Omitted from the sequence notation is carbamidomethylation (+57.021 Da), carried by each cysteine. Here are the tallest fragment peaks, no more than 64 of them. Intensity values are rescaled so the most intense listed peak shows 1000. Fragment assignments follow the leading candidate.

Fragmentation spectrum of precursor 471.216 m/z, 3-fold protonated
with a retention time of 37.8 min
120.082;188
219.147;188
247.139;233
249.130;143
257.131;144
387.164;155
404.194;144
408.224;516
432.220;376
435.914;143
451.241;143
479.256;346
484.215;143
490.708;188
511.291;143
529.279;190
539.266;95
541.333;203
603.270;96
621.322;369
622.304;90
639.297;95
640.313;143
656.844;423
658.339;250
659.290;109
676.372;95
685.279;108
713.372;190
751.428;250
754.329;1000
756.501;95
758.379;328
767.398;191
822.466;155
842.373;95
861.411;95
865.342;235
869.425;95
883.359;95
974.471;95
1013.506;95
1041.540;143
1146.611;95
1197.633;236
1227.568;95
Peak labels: [(408.224, "y(4)"), (479.256, "y(5)"), (639.297, "y(6)"), (754.329, "y(7)"), (883.359, "y(8)"), (490.708, "y(9)^2"), (432.220, "b(4)"), (529.279, "b(5)"), (865.342, "y(8)-H2O"), (640.313, "b(6)-H2O"), (219.147, "a(2)"), (120.082, "imm. F")]
Proposed peptide: VFANPEDCAGFGK - 0.99
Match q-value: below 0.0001 | Taxon: Mus musculus | Precursor neutral mass: 1410.626 Da

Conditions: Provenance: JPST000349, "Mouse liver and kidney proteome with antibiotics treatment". Source organism: Mus musculus. Enzyme: trypsin. Instrument used: TripleTOF 5600.